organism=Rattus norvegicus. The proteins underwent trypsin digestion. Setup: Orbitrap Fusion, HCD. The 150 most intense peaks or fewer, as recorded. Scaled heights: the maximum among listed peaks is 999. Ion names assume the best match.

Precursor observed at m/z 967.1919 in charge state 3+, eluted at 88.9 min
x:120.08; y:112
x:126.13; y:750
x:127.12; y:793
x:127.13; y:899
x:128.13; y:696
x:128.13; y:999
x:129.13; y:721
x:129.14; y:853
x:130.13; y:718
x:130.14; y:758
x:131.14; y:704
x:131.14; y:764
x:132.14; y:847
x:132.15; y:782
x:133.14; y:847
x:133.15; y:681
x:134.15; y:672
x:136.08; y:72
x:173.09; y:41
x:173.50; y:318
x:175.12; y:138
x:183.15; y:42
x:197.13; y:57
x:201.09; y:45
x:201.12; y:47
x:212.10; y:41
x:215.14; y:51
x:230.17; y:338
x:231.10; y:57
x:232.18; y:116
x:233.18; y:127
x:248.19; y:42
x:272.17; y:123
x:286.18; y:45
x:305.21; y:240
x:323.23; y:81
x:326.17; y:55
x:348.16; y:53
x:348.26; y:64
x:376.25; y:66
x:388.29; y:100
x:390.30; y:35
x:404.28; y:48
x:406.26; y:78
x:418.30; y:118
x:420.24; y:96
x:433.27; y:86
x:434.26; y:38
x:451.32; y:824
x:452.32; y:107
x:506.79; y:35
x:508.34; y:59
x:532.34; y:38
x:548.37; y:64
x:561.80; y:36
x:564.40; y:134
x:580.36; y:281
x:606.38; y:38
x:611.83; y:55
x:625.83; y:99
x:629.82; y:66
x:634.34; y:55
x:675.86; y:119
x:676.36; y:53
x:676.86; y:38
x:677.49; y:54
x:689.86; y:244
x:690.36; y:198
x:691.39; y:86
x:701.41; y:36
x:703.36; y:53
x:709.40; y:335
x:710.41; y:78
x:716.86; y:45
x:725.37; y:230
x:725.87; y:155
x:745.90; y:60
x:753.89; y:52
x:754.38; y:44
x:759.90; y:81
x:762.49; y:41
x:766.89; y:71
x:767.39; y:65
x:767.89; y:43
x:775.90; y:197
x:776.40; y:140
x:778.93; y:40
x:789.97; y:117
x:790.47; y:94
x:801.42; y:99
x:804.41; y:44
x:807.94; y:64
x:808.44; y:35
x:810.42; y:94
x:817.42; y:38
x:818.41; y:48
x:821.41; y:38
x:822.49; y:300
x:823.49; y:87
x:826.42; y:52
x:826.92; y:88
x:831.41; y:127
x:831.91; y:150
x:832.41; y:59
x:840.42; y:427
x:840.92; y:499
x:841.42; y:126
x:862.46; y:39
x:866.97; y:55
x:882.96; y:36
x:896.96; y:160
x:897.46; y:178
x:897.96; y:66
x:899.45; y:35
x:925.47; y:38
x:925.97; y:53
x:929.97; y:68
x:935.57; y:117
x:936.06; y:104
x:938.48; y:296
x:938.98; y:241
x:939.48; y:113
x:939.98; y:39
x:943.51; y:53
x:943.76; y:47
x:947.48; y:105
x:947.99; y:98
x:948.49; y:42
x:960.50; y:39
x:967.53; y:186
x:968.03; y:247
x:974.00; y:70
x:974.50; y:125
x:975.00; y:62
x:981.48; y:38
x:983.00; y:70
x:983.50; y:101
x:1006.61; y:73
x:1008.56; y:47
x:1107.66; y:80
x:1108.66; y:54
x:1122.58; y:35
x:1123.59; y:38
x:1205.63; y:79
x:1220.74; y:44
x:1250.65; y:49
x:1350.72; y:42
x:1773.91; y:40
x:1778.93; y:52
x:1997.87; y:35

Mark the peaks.
ion	m/z
tag reporter	128.13
tag reporter	127.13
tag reporter	129.14
tag reporter	132.14
tag reporter	133.14
y1	451.32
tag reporter	127.12
tag reporter	132.15
tag reporter	131.14
tag reporter	130.14
tag reporter	126.13
tag reporter	129.13
tag reporter	130.13
tag reporter	131.14
tag reporter	128.13
tag reporter	133.15
tag reporter	134.15
b11++ 13C	840.92
b11++	840.42
y3	709.40
y4	822.49
b13-H2O++	938.48
y2	580.36
b8++	689.86
b13-H2O++ 13C	938.98
whole tag	305.21
b9++	725.37
b8++ 13C	690.36
b10++	775.90
b12++ 13C	897.46
b12++	896.96
b9++ 13C	725.87
b11-H2O++ 13C	831.91
b10++ 13C	776.40
b11-H2O++	831.41
b11++ 13C2	841.42
b14-NH3++	974.50
y5	935.57
b13-H2O++ 13C2	939.48
F immonium	120.08
y1 13C	452.32
b13++	947.48
b14++ 13C	983.50
b7++	625.83
b13++ 13C	947.99
y4 13C	823.49
y3-H2O	691.39
b1	433.27
y7	1107.66
y3 13C	710.41
y6	1006.61
b10-H2O++	766.89
b14++	983.00
b14-H2O++	974.00
b12++ 13C2	897.96
b10-H2O++ 13C	767.39
b14-NH3++ 13C	975.00
b11-H2O++ 13C2	832.41
LT-H2O internal	197.13
TE internal	231.10
y7 13C	1108.66
LT internal	215.14
b7	1250.65
b9-NH3++	716.86
LTA internal	286.18
y8	1220.74
b10-H2O++ 13C2	767.89
b13++ 13C2	948.49
AT internal	173.09
b13-H2O++ 13C3	939.98
b6 13C	1123.59
b6++	561.80
b6	1122.58

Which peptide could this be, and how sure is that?
1. (+304.21)-QREEFQQQATELTAIIEEK(+304.21) | 0.99

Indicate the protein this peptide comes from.
Golgin subfamily A member 1 (Golga1, A6JEW1), residues 492 to 510.

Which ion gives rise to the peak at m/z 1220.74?
The ion y8 accounts for m/z 1220.74: the last 8 residues (LTAIIEEK), charge 1+.

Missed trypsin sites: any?
1, namely after R2.